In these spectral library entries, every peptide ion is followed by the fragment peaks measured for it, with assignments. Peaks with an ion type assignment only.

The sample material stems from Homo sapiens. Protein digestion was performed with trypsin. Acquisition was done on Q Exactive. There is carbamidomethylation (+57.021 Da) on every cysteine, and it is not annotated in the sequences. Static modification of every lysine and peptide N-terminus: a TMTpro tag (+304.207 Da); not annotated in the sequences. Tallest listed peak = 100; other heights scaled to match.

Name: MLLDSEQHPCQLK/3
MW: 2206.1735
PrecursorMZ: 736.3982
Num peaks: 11
305.214 18 whole tag
436.254 17 b1
451.319 34 y1
549.338 10 b2
564.401 23 y2
692.457 10 y3
777.449 27 b4
852.491 13 y4
949.545 100 y5
993.523 17 b6
1121.581 89 b7
Probability correct: 99%

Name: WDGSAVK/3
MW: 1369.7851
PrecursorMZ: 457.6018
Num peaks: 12
305.214 6 whole tag
451.319 100 y1
491.293 7 b1
550.387 36 y2
606.318 13 b2
663.341 15 b3
722.377 7 a4
732.362 33 b4-18
750.372 29 b4
793.414 5 a5
803.399 6 b5-18
821.409 40 b5
Probability correct: 99%

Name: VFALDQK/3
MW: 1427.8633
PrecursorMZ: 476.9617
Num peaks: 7
305.216 18 whole tag
404.282 25 b1
451.320 56 y1
551.352 46 b2
579.378 16 y2
622.388 100 b3
694.406 23 y3
Probability correct: 99%

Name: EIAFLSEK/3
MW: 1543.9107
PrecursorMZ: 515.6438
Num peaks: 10
434.255 11 b1
451.318 50 y1
547.339 22 b2
562.352 4 y2-18
580.361 27 y2
618.376 100 b3
667.392 67 y3
737.449 10 a4
765.444 93 b4
780.478 7 y4
Probability correct: 99%

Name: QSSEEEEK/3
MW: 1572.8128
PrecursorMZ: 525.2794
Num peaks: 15
259.092 20 internal EE
305.213 12 whole tag
433.273 20 b1
451.319 100 y1
502.294 6 b2-18
520.305 17 b2
562.350 15 y2-18
580.362 48 y2
589.325 12 b3-18
607.337 24 b3
691.393 7 y3-18
709.405 35 y3
736.379 64 b4
838.449 12 y4
865.420 51 b5
Probability correct: 99%